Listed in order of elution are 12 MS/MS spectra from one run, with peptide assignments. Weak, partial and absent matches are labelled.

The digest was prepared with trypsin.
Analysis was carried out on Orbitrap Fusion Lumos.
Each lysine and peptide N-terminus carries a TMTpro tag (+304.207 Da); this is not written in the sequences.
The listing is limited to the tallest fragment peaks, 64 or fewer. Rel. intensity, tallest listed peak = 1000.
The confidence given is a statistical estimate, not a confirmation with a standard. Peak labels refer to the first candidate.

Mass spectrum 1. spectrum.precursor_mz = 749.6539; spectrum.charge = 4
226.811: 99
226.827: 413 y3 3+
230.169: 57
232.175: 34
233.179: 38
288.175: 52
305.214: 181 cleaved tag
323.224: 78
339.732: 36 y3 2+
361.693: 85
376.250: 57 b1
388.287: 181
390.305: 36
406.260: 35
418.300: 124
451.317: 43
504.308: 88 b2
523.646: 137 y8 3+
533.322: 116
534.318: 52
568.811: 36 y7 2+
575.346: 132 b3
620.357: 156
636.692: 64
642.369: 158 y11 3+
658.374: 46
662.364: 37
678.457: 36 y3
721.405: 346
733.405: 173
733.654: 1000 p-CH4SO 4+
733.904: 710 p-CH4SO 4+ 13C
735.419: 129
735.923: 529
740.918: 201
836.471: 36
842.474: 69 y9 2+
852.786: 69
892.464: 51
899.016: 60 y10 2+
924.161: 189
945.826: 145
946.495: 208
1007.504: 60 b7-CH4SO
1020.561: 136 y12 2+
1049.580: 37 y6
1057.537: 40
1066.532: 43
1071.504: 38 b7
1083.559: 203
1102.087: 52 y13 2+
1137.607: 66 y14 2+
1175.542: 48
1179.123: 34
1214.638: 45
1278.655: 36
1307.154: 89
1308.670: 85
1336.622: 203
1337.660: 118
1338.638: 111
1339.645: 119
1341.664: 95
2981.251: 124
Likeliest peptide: AQAM[Oxidation]AYDQIDKSP[Oxidation]EEKAR, 0.70

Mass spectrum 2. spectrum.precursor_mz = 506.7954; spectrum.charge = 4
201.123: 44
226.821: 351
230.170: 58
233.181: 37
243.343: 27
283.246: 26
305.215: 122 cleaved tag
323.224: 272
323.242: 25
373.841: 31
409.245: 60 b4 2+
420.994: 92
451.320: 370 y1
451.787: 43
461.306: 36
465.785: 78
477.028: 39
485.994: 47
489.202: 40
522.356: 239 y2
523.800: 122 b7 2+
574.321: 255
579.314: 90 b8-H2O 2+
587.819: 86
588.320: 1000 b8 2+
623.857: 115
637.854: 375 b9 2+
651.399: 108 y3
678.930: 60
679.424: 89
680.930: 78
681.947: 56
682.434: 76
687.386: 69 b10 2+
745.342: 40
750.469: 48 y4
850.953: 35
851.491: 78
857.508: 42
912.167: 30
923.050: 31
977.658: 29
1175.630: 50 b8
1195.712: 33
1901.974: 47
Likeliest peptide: RIQN[Deamidated]AGTEVVEAK, 0.75; or RIQ[Deamidated]NAGTEVVEAK, 0.25
Same sequence; the site is what is uncertain.

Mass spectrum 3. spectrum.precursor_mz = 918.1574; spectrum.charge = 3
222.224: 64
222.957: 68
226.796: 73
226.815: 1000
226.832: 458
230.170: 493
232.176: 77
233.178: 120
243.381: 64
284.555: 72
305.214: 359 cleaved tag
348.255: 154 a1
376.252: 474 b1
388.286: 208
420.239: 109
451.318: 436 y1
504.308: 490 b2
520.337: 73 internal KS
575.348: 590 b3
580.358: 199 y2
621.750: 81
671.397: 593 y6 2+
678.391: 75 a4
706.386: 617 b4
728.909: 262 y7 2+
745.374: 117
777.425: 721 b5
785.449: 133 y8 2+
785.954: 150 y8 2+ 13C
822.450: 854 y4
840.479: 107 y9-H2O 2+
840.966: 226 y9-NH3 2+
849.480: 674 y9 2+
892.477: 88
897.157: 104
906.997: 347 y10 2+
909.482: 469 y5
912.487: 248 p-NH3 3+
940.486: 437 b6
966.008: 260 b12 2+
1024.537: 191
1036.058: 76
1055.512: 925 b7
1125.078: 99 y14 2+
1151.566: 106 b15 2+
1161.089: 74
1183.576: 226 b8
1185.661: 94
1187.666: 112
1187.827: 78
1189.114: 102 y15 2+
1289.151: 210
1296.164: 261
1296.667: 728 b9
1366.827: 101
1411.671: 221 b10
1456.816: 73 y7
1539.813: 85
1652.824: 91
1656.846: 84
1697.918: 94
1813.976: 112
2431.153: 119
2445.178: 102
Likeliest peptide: AQAMAYDQIDKSP[Oxidation]EEK, 0.75

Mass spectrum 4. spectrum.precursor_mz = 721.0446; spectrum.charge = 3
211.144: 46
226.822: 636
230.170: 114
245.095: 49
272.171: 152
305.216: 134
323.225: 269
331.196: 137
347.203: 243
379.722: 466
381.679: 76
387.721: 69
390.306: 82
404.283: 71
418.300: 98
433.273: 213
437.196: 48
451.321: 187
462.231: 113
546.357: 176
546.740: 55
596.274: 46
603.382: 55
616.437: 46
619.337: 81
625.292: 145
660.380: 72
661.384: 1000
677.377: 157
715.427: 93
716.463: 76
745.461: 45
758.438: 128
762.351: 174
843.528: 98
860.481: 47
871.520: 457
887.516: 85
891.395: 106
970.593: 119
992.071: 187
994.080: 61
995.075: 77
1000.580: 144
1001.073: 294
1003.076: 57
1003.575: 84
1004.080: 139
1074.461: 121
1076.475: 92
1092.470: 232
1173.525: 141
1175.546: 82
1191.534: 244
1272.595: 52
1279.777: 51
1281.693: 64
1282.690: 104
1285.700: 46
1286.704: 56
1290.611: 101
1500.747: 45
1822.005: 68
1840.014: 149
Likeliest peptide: unknown

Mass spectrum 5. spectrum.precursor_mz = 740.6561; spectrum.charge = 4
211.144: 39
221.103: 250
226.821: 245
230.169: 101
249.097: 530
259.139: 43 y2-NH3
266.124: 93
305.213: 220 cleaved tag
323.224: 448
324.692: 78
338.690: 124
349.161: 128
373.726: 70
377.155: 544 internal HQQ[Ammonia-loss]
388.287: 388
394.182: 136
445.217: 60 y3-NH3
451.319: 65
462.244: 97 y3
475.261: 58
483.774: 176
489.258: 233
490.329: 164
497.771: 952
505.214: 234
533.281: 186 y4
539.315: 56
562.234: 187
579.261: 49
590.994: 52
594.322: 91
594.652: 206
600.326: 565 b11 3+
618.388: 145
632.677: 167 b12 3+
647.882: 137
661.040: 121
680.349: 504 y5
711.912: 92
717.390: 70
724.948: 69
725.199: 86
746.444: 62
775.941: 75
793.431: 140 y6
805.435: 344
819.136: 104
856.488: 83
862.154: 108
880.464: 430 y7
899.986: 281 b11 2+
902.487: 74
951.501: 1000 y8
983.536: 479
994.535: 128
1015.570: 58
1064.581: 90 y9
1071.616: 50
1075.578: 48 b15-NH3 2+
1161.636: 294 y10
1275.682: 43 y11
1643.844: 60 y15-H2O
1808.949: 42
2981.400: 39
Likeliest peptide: QHQQ[Ammonia-loss]GKPTSTNPIASIFAWTR, 0.15; or Q[Ammonia-loss]HQQGKPTSTNPIASIFAWTR, 0.10; or QHQ[Ammonia-loss]QGKPTSTNPIASIFAWTR, 0.10
Same sequence; the site is what is uncertain.

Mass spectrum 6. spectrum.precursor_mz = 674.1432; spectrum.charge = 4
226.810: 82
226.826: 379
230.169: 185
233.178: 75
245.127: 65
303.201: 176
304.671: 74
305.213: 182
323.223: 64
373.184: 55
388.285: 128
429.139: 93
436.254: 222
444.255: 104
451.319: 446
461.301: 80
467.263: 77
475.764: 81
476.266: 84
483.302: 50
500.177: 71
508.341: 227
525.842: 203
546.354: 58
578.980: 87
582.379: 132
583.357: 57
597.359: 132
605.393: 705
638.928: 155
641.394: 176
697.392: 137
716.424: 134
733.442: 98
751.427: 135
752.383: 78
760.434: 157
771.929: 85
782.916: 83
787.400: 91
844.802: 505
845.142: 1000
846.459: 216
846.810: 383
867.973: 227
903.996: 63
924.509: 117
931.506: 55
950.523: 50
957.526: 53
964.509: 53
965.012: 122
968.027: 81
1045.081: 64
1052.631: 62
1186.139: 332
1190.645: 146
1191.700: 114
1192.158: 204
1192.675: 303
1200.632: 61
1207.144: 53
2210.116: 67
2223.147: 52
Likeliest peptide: unknown

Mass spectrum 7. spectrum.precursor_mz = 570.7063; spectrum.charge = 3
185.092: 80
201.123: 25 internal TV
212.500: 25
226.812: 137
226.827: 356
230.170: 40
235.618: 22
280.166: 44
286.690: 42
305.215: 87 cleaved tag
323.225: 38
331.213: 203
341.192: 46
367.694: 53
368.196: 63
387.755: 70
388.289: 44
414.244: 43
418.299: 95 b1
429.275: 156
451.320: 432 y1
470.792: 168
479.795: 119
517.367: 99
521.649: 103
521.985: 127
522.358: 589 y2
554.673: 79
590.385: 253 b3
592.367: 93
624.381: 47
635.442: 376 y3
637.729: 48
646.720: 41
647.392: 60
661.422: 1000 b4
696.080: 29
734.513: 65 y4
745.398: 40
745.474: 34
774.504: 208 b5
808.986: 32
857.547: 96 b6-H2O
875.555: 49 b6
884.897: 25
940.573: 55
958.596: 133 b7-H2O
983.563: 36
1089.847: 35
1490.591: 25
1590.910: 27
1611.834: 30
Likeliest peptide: LTAAITTVLAK, 0.99

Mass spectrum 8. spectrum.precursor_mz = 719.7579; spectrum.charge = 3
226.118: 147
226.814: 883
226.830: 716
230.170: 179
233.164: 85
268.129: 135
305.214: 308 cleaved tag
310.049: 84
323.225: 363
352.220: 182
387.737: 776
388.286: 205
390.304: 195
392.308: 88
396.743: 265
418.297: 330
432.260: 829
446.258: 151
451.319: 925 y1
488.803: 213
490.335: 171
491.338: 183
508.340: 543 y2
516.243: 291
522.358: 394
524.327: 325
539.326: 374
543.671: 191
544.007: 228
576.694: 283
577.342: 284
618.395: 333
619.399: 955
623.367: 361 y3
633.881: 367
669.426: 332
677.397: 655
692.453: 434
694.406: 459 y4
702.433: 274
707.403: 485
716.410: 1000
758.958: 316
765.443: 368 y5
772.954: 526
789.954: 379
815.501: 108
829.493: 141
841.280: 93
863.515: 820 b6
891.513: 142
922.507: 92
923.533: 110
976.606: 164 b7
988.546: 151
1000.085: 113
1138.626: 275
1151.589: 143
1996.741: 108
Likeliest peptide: TTLTAAITTTLAAS[Formyl]GK, 0.40

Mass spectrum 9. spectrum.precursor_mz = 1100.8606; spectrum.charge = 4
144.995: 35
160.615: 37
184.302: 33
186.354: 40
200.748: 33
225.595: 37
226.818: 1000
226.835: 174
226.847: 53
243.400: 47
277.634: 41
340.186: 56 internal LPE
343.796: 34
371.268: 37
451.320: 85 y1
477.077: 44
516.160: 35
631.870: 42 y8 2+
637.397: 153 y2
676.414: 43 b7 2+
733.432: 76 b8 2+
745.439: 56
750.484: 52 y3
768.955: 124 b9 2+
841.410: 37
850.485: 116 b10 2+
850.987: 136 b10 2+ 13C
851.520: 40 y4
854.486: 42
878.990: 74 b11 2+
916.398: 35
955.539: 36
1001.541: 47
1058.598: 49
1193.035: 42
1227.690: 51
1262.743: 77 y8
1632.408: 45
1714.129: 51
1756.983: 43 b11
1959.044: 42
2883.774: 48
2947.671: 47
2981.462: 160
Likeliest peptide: KASQNTLNAYGPM[Oxidation]LPELLGGSADLAPSNLTIWK selected as M+1, 0.80

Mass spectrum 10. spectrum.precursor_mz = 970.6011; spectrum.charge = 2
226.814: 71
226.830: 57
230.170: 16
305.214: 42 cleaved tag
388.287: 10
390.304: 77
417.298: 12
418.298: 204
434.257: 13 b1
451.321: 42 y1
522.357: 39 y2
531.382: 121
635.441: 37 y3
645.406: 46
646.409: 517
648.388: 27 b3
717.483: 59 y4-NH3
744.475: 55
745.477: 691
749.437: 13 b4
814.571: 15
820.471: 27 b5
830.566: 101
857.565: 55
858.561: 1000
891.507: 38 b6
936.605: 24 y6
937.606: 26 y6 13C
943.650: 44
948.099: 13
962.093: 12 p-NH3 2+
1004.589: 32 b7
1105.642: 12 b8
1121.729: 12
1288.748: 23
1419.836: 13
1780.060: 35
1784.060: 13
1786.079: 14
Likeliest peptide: T[Formyl]TLTAAITTVLAK, 0.40

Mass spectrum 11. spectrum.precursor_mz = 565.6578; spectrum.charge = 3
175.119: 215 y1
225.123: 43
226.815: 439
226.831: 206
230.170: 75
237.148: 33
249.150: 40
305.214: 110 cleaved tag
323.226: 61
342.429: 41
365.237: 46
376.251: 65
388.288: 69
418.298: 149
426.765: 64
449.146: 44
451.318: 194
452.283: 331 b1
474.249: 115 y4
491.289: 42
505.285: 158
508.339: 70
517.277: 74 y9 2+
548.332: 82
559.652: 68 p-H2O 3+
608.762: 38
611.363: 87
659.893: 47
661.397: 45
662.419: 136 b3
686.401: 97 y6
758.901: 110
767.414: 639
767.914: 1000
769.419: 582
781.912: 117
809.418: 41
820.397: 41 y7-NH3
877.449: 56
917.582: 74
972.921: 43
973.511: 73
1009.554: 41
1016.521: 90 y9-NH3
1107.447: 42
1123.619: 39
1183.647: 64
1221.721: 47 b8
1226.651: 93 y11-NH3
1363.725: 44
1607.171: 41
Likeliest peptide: FPLPVEVIPMAR plus a sodium ion in place of a proton (+21.982 Da), site not determined, 0.40

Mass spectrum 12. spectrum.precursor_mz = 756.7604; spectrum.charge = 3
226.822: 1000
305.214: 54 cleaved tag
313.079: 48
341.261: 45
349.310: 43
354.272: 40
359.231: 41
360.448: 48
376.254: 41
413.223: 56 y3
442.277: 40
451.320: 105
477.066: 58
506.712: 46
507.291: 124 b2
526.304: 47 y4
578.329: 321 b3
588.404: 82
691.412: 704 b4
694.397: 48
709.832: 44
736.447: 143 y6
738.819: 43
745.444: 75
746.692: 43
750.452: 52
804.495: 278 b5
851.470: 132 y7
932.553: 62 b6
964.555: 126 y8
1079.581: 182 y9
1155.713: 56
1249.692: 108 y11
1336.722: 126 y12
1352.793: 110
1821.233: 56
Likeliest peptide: MAALIQSGLDLS[Formyl]PIITHR, 0.90